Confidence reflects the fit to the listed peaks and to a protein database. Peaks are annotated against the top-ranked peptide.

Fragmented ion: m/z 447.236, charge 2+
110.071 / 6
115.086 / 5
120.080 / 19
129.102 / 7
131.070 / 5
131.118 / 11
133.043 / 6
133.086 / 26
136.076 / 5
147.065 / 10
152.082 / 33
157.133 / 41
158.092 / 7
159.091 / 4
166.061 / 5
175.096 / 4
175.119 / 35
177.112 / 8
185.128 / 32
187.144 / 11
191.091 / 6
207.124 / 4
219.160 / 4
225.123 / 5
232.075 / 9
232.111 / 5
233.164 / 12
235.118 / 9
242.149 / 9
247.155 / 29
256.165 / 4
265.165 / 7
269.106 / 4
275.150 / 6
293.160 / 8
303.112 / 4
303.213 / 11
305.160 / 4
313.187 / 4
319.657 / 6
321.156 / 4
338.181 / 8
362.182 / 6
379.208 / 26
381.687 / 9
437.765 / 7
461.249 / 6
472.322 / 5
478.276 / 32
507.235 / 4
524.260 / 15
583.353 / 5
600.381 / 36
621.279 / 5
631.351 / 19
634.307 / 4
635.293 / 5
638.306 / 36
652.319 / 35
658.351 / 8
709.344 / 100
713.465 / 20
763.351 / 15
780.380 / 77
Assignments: 175.119 -> y1; 379.208 -> y3; 478.276 -> y4; 638.306 -> y5; 319.657 -> y5²⁺; 709.344 -> y6; 780.380 -> y7; 185.128 -> b2; 256.165 -> b3; 158.092 -> y1-NH3; 305.160 -> y2-NH3; 362.182 -> y3-NH3; 461.249 -> y4-NH3; 621.279 -> y5-NH3; 763.351 -> y7-NH3; 157.133 -> a2; 232.075 -> int AC[+57.0215]; 303.112 -> int AAC[+57.0215]; 120.080 -> immonium F; 133.043 -> immonium C(cam)
Top candidate: LAAC[+57.0215]VGFR
Probability correct: 0.99
Molecular formula: C39H64N12O10S
Monoisotopic mass: 892.4589 Da
Matched intensity: 51%
Bonds covered: 6 of 7
Protein: RAS guanyl-releasing protein 2 (RASGRP2, Q7LDG7)
Residues: 293-300
Species: Homo sapiens
Precursor neutral mass: 892.457 Da
Stretches of unproven order: G6-F7

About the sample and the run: The origin of the sample is Homo sapiens. Sample conditions: clinical group: histologically normal; time: adult; material: B cells; extract: basic reversed-phase peptide fractionation; method: basic reversed-phase fractionation, LTQ Orbitrap Elite; fraction: 14. Protein digestion was performed with trypsin. The data were collected using HCD fragmentation.